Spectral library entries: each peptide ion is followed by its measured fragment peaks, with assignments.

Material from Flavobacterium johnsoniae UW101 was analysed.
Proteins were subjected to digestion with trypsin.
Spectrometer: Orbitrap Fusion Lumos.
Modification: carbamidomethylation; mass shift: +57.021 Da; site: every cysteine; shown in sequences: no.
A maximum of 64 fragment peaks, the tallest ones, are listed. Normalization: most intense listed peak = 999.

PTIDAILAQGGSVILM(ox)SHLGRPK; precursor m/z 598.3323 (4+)
171.111;121 <a2>, 181.096;134 <b2-18>, 199.106;131 <b2>, 200.102;174 <internal-AQ>, 244.164;144 <y2>
255.144;104, 283.139;163, 294.180;130 <b3-18>, 300.154;223 <internal-IDA>, 301.150;156 <internal-GGSV>
312.191;115 <b3>, 362.714;195, 367.160;143, 394.172;123, 398.233;128
413.238;146 <internal-IDAI>, 427.217;430 <b4>, 457.287;350 <y4>, 470.259;114 <a5>, 480.244;404 <b5-18>
498.254;839 <b5>, 505.625;112, 526.621;190, 527.792;298 <y9(2+)>, 552.336;170 <y10-64(2+)>
570.369;276 <y5>, 583.341;206 <a6>, 584.334;327 <y10(2+)>, 593.327;310 <b6-18>, 611.337;999 <b6>
633.869;129 <y11(2+)>, 673.893;151 <y13-64(2+)>, 677.885;112, 693.398;128, 696.426;109 <a7>
702.406;394 <y14-64(2+)>, 705.894;178 <y13(2+)>, 706.404;252 <b7-18>, 707.425;227 <y6>, 723.382;201
724.385;203, 724.423;211 <b7>, 725.393;232 <y14-18(2+)>, 734.405;663 <y14(2+)>, 757.929;113
758.427;155, 777.446;106 <b8-18>, 789.426;117 <y15-18(2+)>, 789.921;315 <y15-17(2+)>, 794.459;533 <y7>
798.435;111 <y15(2+)>, 833.954;164 <y16(2+)>, 837.470;155, 877.496;348 <y8-64>, 923.494;137
924.500;324, 925.503;554, 941.494;290 <y8>, 990.578;448 <y9-64>, 1024.572;111
1054.577;312 <y9>, 1081.590;249, 1103.663;253 <y10-64>, 1167.660;135 <y10>
Assignment confidence: very high

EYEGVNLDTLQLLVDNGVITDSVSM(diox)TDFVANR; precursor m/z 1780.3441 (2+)
158.884;163, 159.072;183, 175.118;383 <y1>, 228.133;254 <internal-NL>, 250.945;176
271.629;179, 289.162;402 <y2>, 312.988;212, 313.210;226, 360.197;640 <y3>
459.263;356 <y4>, 495.253;248, 560.232;283 <b5-18>, 606.333;582 <y5>, 617.379;207
642.906;244, 684.393;246, 721.359;348 <y6>, 748.009;215, 787.358;365 <b7-18>
788.352;252, 818.134;234, 822.402;327 <y7>, 954.524;296, 985.433;328 <y8>
1004.417;296 <b9-17>, 1072.469;971 <y9>, 1171.535;326 <y10>, 1258.564;841 <y11>, 1373.603;430 <y12>
1374.582;273, 1442.641;289, 1474.639;999 <y13>, 1587.721;780 <y14>, 1743.815;298 <y16>
1857.844;270 <y17>, 1858.835;344 <y17 isotope>, 1972.872;539 <y18>
Assignment confidence: high